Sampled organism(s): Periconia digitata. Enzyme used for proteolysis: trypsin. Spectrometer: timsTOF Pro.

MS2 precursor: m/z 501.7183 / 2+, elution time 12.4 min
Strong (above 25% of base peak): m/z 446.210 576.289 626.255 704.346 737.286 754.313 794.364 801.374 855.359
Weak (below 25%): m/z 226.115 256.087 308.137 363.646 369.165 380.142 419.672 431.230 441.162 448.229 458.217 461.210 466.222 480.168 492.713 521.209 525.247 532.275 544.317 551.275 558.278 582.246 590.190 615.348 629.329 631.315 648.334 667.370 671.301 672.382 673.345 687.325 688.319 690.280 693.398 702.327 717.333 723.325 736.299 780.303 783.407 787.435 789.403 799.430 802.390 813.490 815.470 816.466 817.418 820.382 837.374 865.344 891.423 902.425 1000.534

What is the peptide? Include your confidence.
1. FTQC(cam)FGDK: high, 98%

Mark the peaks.
* 419.67 = y7-17(2+)
* 466.22 = y4
* 492.71 = prec-18(2+)
* 626.26 = y5
* 736.30 = y6-18
* 737.29 = y6-17
* 754.31 = y6
* 855.36 = y7